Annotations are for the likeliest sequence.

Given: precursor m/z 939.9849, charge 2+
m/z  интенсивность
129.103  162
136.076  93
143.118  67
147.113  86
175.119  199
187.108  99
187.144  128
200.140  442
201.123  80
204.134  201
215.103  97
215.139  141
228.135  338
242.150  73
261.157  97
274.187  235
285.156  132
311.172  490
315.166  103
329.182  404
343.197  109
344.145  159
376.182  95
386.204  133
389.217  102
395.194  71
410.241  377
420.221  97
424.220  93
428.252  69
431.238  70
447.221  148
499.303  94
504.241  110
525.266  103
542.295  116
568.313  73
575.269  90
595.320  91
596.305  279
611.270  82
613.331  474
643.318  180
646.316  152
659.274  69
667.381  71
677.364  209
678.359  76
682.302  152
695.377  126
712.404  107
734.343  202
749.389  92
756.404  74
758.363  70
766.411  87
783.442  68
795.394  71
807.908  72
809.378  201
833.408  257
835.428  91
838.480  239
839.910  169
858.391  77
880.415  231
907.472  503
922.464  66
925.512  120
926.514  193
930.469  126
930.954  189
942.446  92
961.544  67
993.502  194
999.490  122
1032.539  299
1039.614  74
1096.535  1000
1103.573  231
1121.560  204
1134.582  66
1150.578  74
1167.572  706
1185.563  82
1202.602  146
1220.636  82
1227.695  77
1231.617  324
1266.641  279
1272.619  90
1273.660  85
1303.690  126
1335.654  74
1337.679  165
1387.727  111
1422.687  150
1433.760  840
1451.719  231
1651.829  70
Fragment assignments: y1-H2O at 129.103, y1 at 147.113, a2 at 200.140, b2 at 228.135, internal-AVA at 242.150, internal-VNA at 285.156, b3-H2O at 311.172, internal-TVN at 315.166, b3 at 329.182, internal-TVNA at 386.204, internal-GFIA at 389.217, y3 at 395.194, b4-H2O at 410.241, b4 at 428.252, b5-NH3 at 525.266, b5 at 542.295, b6-H2O at 595.320, b6-NH3 at 596.305, y5 at 611.270, b6 at 613.331, y6 at 682.302, b7-NH3 at 695.377, b7 at 712.404, b8-NH3 at 766.411, b8 at 783.442, y7 at 795.394, y9 at 999.490, y10-CH4SO at 1032.539, y10 at 1096.535, y11-CH4SO at 1103.573, y11 at 1167.572, y12 at 1266.641, y13 at 1337.679, y14-CH4SO at 1387.727, y14 at 1451.719, y16 at 1651.829
Hits:
1. (+57.02)-GITVNAVAPGFIATDM(+15.99)TK | 0.50
2. anything else | 0.50
Measured neutral mass: 1877.955 Da

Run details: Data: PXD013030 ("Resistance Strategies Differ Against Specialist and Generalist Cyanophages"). Conditions of this sample: organism: Synechococcus; treatment: cyanophage infection. Protease used: trypsin. The spectra come from Q Exactive, and fragmentation was by HCD.